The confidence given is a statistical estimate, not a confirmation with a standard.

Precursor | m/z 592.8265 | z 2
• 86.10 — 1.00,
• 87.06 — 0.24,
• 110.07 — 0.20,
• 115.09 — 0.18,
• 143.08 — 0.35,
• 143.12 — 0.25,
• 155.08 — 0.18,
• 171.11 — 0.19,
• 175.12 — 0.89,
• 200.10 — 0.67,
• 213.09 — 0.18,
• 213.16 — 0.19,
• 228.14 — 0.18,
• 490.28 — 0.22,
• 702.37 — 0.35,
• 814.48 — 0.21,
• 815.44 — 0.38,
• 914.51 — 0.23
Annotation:
175.12,y1 +R
490.28,y4 +MIA
702.37,y6 +PD
815.44,y7 +L
914.51,y8 +V
143.08,b2 +AA
200.10,b3 +G
115.09,a2
143.12,int AV-CO
171.11,int AV
213.09,int PD
213.16,int VL
228.14,int GAV
86.10,immonium L/I
Top hit: AAGAVLPDMIAR, 99%
Precursor error: +0.1 ppm; Intensity explained: 86%; Cleavages seen: 7 of 11

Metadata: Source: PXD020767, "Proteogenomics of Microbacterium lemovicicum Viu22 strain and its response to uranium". Species: Microbacterium sp. LEw-1055. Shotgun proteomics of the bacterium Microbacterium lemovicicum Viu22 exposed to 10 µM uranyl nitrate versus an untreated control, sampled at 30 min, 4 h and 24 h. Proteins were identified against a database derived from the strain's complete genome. Digest: trypsin. The instrument in this experiment was Q Exactive HF.